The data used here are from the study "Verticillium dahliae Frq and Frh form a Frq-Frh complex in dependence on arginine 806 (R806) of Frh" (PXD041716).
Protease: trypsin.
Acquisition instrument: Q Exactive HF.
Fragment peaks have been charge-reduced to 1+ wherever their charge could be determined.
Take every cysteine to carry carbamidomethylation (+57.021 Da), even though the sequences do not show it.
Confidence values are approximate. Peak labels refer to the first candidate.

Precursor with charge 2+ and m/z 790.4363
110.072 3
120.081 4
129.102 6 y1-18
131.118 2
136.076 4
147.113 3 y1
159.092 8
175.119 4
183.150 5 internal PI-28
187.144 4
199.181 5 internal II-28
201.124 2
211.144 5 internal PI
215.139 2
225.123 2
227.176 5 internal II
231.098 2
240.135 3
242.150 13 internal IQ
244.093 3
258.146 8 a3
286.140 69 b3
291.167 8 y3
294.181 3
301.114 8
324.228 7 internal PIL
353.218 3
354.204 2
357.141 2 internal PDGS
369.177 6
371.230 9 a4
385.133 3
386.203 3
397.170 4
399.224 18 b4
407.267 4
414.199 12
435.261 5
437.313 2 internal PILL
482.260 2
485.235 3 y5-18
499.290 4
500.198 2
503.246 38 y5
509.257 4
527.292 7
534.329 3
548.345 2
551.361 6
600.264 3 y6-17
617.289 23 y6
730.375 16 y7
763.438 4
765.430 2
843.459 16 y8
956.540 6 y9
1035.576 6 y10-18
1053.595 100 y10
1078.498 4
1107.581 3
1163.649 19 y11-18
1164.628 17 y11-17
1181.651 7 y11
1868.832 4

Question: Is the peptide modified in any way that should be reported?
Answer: No, nothing to report.

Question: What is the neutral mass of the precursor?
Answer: 1578.858 Da. Working: subtract the proton mass 1.00728 from the m/z, then multiply by 2.

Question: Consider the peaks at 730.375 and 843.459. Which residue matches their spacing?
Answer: That is a gap of 113.084, so it matches leucine or isoleucine (L/I) (residue mass 113.084).

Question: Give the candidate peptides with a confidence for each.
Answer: GDIIQPILLNPDGSK - very strong, 99%

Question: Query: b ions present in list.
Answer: b3 and b4.

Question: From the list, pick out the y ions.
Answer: y1, y3, y5, y6, y7, y8, y9, y10 and y11.